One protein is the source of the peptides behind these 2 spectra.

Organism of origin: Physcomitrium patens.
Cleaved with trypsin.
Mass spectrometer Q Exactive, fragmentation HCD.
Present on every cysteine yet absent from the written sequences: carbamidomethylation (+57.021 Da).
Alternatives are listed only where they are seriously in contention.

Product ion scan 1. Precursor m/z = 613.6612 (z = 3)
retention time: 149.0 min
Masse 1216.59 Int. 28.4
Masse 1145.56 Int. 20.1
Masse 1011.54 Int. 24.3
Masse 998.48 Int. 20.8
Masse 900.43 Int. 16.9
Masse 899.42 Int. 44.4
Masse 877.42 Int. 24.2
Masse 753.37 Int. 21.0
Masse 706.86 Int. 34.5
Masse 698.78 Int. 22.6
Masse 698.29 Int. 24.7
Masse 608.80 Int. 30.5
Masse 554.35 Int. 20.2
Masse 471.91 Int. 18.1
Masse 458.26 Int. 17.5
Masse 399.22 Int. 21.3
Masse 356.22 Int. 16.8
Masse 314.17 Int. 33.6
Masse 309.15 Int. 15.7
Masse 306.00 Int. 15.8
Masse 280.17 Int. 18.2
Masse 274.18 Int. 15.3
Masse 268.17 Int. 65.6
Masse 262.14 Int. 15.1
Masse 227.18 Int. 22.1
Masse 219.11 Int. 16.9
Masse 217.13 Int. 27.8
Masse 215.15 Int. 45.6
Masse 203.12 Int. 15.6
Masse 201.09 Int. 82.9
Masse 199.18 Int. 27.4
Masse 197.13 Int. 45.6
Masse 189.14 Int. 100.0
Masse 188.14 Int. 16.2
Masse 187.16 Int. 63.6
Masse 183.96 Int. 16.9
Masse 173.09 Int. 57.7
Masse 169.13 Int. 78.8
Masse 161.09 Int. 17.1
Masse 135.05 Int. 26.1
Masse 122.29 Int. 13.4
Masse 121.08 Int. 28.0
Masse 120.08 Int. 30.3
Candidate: EALLPVAFVTEEHEVR
Chance of being right: 99%
Matched peaks:
Masse 1216.59 Int. 28.4 [y10+]
Masse 1145.56 Int. 20.1 [y9+]
Masse 1011.54 Int. 24.3 [unassigned]
Masse 998.48 Int. 20.8 [y8+]
Masse 900.43 Int. 16.9 [unassigned]
Masse 899.42 Int. 44.4 [y7+]
Masse 877.42 Int. 24.2 [unassigned]
Masse 753.37 Int. 21.0 [unassigned]
Masse 706.86 Int. 34.5 [y12++]
Masse 698.78 Int. 22.6 [unassigned]
Masse 698.29 Int. 24.7 [unassigned]
Masse 608.80 Int. 30.5 [y10++]
Masse 554.35 Int. 20.2 [unassigned]
Masse 471.91 Int. 18.1 [unassigned]
Masse 458.26 Int. 17.5 [unassigned]
Masse 399.22 Int. 21.3 [unassigned]
Masse 356.22 Int. 16.8 [unassigned]
Masse 314.17 Int. 33.6 [b3+]
Masse 309.15 Int. 15.7 [unassigned]
Masse 306.00 Int. 15.8 [unassigned]
Masse 280.17 Int. 18.2 [unassigned]
Masse 274.18 Int. 15.3 [y2+]
Masse 268.17 Int. 65.6 [internal PVA]
Masse 262.14 Int. 15.1 [unassigned]
Masse 227.18 Int. 22.1 [unassigned]
Masse 219.11 Int. 16.9 [unassigned]
Masse 217.13 Int. 27.8 [unassigned]
Masse 215.15 Int. 45.6 [unassigned]
Masse 203.12 Int. 15.6 [unassigned]
Masse 201.09 Int. 82.9 [b2+]
Masse 199.18 Int. 27.4 [unassigned]
Masse 197.13 Int. 45.6 [unassigned]
Masse 189.14 Int. 100.0 [unassigned]
Masse 188.14 Int. 16.2 [unassigned]
Masse 187.16 Int. 63.6 [unassigned]
Masse 183.96 Int. 16.9 [unassigned]
Masse 173.09 Int. 57.7 [a2+]
Masse 169.13 Int. 78.8 [unassigned]
Masse 161.09 Int. 17.1 [unassigned]
Masse 135.05 Int. 26.1 [unassigned]
Masse 122.29 Int. 13.4 [unassigned]
Masse 121.08 Int. 28.0 [unassigned]
Masse 120.08 Int. 30.3 [F immonium]

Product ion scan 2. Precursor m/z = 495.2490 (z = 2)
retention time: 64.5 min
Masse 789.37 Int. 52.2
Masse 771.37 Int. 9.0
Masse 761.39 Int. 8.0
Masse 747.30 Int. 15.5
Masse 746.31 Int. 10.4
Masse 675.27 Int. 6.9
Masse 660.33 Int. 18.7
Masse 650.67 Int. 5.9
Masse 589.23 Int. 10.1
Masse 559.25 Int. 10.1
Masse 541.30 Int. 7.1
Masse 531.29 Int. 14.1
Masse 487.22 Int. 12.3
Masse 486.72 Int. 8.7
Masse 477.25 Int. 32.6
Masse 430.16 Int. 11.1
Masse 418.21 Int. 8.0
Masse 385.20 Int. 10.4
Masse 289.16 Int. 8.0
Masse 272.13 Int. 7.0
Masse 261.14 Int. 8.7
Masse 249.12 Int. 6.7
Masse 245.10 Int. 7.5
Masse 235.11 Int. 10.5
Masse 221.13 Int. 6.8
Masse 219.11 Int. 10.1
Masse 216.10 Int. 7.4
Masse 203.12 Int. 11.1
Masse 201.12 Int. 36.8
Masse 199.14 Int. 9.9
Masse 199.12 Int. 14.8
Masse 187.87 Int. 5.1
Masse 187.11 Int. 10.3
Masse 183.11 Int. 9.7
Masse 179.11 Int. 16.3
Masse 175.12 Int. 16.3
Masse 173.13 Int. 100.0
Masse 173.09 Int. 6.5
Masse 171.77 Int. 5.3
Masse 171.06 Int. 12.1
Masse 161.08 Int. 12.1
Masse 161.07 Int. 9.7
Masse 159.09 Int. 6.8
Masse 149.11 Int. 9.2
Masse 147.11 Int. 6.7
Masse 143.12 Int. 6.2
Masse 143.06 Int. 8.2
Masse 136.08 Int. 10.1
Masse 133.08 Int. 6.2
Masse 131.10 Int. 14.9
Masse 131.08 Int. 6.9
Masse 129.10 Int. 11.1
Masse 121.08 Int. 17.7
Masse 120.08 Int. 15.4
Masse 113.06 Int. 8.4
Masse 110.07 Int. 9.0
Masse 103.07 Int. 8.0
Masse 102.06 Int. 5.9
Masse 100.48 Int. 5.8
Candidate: SLEEIENR
Chance of being right: 99%
Matched peaks:
Masse 789.37 Int. 52.2 [y6+]
Masse 771.37 Int. 9.0 [y6-H2O+]
Masse 761.39 Int. 8.0 [unassigned]
Masse 747.30 Int. 15.5 [unassigned]
Masse 746.31 Int. 10.4 [unassigned]
Masse 675.27 Int. 6.9 [unassigned]
Masse 660.33 Int. 18.7 [y5+]
Masse 650.67 Int. 5.9 [unassigned]
Masse 589.23 Int. 10.1 [unassigned]
Masse 559.25 Int. 10.1 [unassigned]
Masse 541.30 Int. 7.1 [unassigned]
Masse 531.29 Int. 14.1 [y4+]
Masse 487.22 Int. 12.3 [unassigned]
Masse 486.72 Int. 8.7 [unassigned]
Masse 477.25 Int. 32.6 [unassigned]
Masse 430.16 Int. 11.1 [unassigned]
Masse 418.21 Int. 8.0 [y3+]
Masse 385.20 Int. 10.4 [unassigned]
Masse 289.16 Int. 8.0 [y2+]
Masse 272.13 Int. 7.0 [y2-NH3+]
Masse 261.14 Int. 8.7 [unassigned]
Masse 249.12 Int. 6.7 [unassigned]
Masse 245.10 Int. 7.5 [unassigned]
Masse 235.11 Int. 10.5 [unassigned]
Masse 221.13 Int. 6.8 [unassigned]
Masse 219.11 Int. 10.1 [unassigned]
Masse 216.10 Int. 7.4 [unassigned]
Masse 203.12 Int. 11.1 [unassigned]
Masse 201.12 Int. 36.8 [b2+]
Masse 199.14 Int. 9.9 [unassigned]
Masse 199.12 Int. 14.8 [unassigned]
Masse 187.87 Int. 5.1 [unassigned]
Masse 187.11 Int. 10.3 [unassigned]
Masse 183.11 Int. 9.7 [b2-H2O+]
Masse 179.11 Int. 16.3 [unassigned]
Masse 175.12 Int. 16.3 [y1+]
Masse 173.13 Int. 100.0 [a2+]
Masse 173.09 Int. 6.5 [unassigned]
Masse 171.77 Int. 5.3 [unassigned]
Masse 171.06 Int. 12.1 [unassigned]
Masse 161.08 Int. 12.1 [unassigned]
Masse 161.07 Int. 9.7 [unassigned]
Masse 159.09 Int. 6.8 [unassigned]
Masse 149.11 Int. 9.2 [unassigned]
Masse 147.11 Int. 6.7 [unassigned]
Masse 143.12 Int. 6.2 [unassigned]
Masse 143.06 Int. 8.2 [unassigned]
Masse 136.08 Int. 10.1 [unassigned]
Masse 133.08 Int. 6.2 [unassigned]
Masse 131.10 Int. 14.9 [unassigned]
Masse 131.08 Int. 6.9 [unassigned]
Masse 129.10 Int. 11.1 [unassigned]
Masse 121.08 Int. 17.7 [unassigned]
Masse 120.08 Int. 15.4 [unassigned]
Masse 113.06 Int. 8.4 [unassigned]
Masse 110.07 Int. 9.0 [unassigned]
Masse 103.07 Int. 8.0 [unassigned]
Masse 102.06 Int. 5.9 [E immonium]
Masse 100.48 Int. 5.8 [unassigned]

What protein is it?
Uncharacterized protein (LOC112273415, A0A7I4C2T0).